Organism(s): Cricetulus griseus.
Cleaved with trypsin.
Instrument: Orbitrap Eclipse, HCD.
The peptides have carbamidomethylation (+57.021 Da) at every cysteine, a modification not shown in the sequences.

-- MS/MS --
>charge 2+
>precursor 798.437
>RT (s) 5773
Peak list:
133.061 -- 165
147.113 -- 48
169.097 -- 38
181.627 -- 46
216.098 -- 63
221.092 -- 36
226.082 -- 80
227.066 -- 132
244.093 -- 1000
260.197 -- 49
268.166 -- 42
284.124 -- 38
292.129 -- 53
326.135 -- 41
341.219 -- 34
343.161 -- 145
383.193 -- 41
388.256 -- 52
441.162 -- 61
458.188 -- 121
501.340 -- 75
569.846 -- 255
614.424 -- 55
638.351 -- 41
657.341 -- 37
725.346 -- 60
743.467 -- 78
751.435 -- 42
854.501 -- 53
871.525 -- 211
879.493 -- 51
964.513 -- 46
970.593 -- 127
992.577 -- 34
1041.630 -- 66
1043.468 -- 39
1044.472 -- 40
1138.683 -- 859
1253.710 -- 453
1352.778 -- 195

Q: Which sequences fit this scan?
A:
- DQVDPAVQELLQLK	99%

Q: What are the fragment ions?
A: b2 (244.093); y10 (1138.683); y11 (1253.710); y10 2+ (569.846); y7 (871.525); y12 (1352.778); b3 (343.161); b2-NH3 (227.066); y8 (970.593); b4 (458.188); b2-H2O (226.082); y6 (743.467); y4 (501.340); y9 (1041.630); a2 (216.098); b4-NH3 (441.162); b7 (725.346); y5 (614.424); y7-NH3 (854.501); y3 (388.256); y2 (260.197); y1 (147.113); internal-PAV (268.166); internal-PAVQEL (638.351); b3-NH3 (326.135); internal-VDPA (383.193); internal-PA (169.097); internal-DPA (284.124)

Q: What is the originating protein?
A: Bifunctional glutamate/proline--tRNA ligase (EPRS1, Q7SIA2), residues 925 to 938; the same sequence is also encoded elsewhere (other genes: 1).